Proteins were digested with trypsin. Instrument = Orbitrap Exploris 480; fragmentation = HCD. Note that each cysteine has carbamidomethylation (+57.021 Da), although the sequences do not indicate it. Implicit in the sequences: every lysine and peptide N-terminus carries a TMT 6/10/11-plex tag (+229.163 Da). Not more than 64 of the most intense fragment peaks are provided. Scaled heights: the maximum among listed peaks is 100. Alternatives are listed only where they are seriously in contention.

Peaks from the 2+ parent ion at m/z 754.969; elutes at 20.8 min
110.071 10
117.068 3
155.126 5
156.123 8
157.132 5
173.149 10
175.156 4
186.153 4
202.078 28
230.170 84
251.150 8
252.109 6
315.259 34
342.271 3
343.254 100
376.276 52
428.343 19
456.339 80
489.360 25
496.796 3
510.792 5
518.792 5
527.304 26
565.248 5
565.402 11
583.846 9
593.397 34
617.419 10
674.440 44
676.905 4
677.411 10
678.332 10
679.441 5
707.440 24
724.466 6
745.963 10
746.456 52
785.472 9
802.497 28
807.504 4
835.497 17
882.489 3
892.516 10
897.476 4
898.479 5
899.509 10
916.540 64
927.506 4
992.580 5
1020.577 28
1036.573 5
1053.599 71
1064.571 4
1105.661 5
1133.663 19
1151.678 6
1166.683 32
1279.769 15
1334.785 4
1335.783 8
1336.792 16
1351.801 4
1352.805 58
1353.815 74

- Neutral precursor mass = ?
  Mass (neutral) 1507.923 Da, computed as (m/z − 1.00728) × 2.

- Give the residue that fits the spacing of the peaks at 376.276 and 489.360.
  Gap: 113.084 | Match: leucine or isoleucine (L/I) | Residue mass: 113.084

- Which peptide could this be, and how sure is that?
  LIHNQGQIK
Estimated confidence: 99%
Not ruled out: none found

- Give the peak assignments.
  Imm-H at 110.071, cleaved tag at 230.170, int IH at 251.150, int HN at 252.109, a1+ at 315.259, b1+ at 343.254, y1+ at 376.276, a2+ at 428.343, b2+ at 456.339, y2+ at 489.360, b7++ at 510.792, y7-NH3++ at 518.792, y7++ at 527.304, a3+ at 565.402, y8++ at 583.846, b3+ at 593.397, y3+ at 617.419, y4+ at 674.440, a4+ at 679.441, b4+ at 707.440, parent-H2O++ at 745.963, parent-NH3++ at 746.456, y5-NH3+ at 785.472, y5+ at 802.497, a5+ at 807.504, b5+ at 835.497, b6+ at 892.516, y6-NH3+ at 899.509, y6+ at 916.540, a7+ at 992.580, b7+ at 1020.577, y7-NH3+ at 1036.573, y7+ at 1053.599, a8+ at 1105.661, b8+ at 1133.663, y8+ at 1166.683

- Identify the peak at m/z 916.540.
  m/z 916.540, ion y6+, the last 6 residues (NQGQIK), charge 1+.

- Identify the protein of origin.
  Oleate hydratase (AOB46_04165, A0A0N1KUA5, Chryseobacterium indologenes), residues 167 to 175; it is shared, with other genes numbering 1.